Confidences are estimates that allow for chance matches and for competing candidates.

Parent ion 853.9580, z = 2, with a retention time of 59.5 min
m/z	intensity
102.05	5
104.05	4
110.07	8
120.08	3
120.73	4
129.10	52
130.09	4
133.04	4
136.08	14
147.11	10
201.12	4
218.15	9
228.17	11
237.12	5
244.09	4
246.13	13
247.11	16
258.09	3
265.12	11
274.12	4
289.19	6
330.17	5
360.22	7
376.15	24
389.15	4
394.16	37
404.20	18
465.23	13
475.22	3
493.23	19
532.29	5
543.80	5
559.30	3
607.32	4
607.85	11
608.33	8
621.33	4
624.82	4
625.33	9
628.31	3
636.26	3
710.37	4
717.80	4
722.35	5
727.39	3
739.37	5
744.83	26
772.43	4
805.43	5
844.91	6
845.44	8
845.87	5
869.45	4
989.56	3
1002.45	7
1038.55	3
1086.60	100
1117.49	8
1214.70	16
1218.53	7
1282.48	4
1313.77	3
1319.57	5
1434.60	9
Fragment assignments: [(102.05, "imm E"), (104.05, "imm M"), (129.10, "y1-18"), (130.09, "y1-17"), (136.08, "imm Y"), (147.11, "y1"), (201.12, "y2-17"), (218.15, "y2"), (228.17, "int(VK)"), (237.12, "a2"), (247.11, "b2-18"), (265.12, "b2"), (289.19, "y3"), (330.17, "int(TEV)"), (360.22, "y4"), (376.15, "b3-18"), (394.16, "b3"), (465.23, "a4"), (475.22, "b4-18"), (493.23, "b4"), (543.80, "y11^2"), (559.30, "b10^2"), (607.85, "y12^2"), (621.33, "b5"), (624.82, "b11^2"), (628.31, "int(PALTNM)"), (772.43, "y15^2"), (805.43, "y8"), (845.44, "p-17^2"), (989.56, "y10"), (1086.60, "y11"), (1214.70, "y12"), (1313.77, "y13")]
Sequences that fit: {"YTEVKPALTNMVAAAK": "high"}
Mods: none | Molecular formula: C76H127N19O23S | Calculated mass: 1705.9073 Da | Share of listed intensity explained: 68% | Observed mass: 1705.901 Da
Likely also present: C[Carbamidomethyl]LDTTDFC[Carbamidomethyl]YKPC[Carbamidomethyl]K, 2+, precursor 854.37. Ions: b2 274.12, b3 389.15, y3 404.20, y4 532.29, y7 1002.45, y8 1117.49, y9 1218.53, y10 1319.57, y11 1434.60

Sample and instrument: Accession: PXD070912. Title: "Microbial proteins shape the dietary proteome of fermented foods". The enzyme used for digestion was trypsin. The spectra come from Orbitrap Exploris 480, and fragmentation was by HCD.